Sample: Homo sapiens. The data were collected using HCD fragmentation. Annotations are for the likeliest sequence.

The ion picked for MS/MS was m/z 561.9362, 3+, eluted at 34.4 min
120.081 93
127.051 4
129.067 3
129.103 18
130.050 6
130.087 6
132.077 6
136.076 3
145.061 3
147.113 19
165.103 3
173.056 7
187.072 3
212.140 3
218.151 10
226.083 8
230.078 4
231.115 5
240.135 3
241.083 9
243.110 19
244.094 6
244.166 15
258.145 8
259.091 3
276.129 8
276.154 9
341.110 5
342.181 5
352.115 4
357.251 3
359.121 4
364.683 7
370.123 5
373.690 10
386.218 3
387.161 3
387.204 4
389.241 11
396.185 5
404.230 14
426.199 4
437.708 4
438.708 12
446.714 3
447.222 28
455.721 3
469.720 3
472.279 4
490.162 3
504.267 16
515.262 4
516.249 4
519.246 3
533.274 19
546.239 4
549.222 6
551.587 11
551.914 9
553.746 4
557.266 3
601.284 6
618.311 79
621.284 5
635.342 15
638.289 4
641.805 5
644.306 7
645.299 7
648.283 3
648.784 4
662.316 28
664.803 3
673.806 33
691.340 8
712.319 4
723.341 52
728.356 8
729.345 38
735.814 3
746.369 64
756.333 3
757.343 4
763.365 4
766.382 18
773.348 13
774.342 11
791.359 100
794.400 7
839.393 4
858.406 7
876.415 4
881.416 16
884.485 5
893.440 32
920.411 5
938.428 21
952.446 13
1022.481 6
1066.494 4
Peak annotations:
| m/z | ion |
|---|---|
| 147.113 | y1 +K |
| 276.154 | y2 +E |
| 389.241 | y3 +I |
| 504.267 | y4 +D |
| 618.311 | y5 +N |
| 746.369 | y6 +Q |
| 373.690 | y6 2+ |
| 893.440 | y7 +F |
| 447.222 | y7 2+ |
| 1022.481 | y8 +E |
| 404.230 | b3 +KFQ |
| 533.274 | b4 +E |
| 662.316 | b5 +E |
| 791.359 | b6 +E |
| 396.185 | b6 2+ |
| 938.428 | b7 +F |
| 469.720 | b7 2+ |
| 1066.494 | b8 +Q |
| 648.283 | b10 2+ +ND |
| 129.103 | y1-H2O |
| 130.087 | y1-NH3 |
| 258.145 | y2-H2O |
| 601.284 | y5-NH3 |
| 728.356 | y6-H2O |
| 729.345 | y6-NH3 |
| 364.683 | y6-H2O 2+ |
| 876.415 | y7-NH3 |
| 438.708 | y7-NH3 2+ |
| 386.218 | b3-H2O |
| 387.204 | b3-NH3 |
| 515.262 | b4-H2O |
| 516.249 | b4-NH3 |
| 644.306 | b5-H2O |
| 773.348 | b6-H2O |
| 920.411 | b7-H2O |
| 763.365 | a6 |
| 230.078 | int. ND |
| 241.083 | int. EE-H2O |
| 243.110 | int. QN |
| 259.091 | int. EE |
| 120.081 | imm. F |
| 648.784 | b10 2+ isotope |
Proposed peptide: KFQEEEFQNDIEK (very strong)
Formula: C74H110N18O27 | Theoretical neutral mass: 1682.7788 Da | Share of listed intensity explained: 65% | Cleavages seen: 10 of 12 | Protein's organism: Homo sapiens | Measured neutral mass: 1682.787 Da | Order not shown by the fragments: K1-Q3